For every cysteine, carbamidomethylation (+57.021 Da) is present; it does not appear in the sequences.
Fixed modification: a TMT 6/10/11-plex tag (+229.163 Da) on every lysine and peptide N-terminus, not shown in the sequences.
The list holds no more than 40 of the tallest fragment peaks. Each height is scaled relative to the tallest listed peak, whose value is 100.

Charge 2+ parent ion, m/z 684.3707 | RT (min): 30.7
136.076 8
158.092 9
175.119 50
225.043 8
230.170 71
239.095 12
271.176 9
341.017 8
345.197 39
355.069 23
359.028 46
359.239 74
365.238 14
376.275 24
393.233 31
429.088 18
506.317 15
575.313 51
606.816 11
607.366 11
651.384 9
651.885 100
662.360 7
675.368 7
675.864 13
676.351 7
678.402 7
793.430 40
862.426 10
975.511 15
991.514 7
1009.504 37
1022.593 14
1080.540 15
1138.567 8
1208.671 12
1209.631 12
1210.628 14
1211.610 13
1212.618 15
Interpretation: YLTADTDALR
Match confidence: confident, 99%
PTMs: only the fixed ones; Elemental formula: C57[13C]4H99N14[15N]O20; Intensity explained: 54%; Backbone bonds with an ion: 8 of 9; Measured neutral mass: 1366.727 Da; Stretches of unproven order: T6-D7
Fragment assignments: 136.076: immonium Y; 158.092: y1-NH3; 175.119: y1; 230.170: cleaved tag; 271.176: y2-NH3; 359.239: y3; 365.238: a1; 393.233: b1; 506.317: b2; 575.313: y5; 607.366: b3; 675.368: precursor-H2O 2+; 675.864: precursor-NH3 2+; 678.402: b4; 793.430: b5; 862.426: y8; 975.511: y9; 1009.504: b7; 1080.540: b8

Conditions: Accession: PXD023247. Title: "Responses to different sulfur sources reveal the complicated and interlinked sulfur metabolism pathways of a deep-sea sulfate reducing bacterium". Biological source: Oceanidesulfovibrio marinus. A sulfate-reducing bacterium isolated from deep-sea cold seep sediment was grown in sulfate-reducing medium with different added sulfur sources (sulfate, thiosulfate, sulfite, sulfide) or incubated in situ at a cold seep versus the laboratory, and its proteome was compared by TMT-labelled quantitative proteomics. The runs are high-pH reverse-phase fractions of a pooled TMT-labelled peptide mixture. Conditions of this sample: run type: fraction series; strain: CS1; material: cells. Enzyme: trypsin. Fragment spectra were generated by HCD and measured on Q Exactive Plus.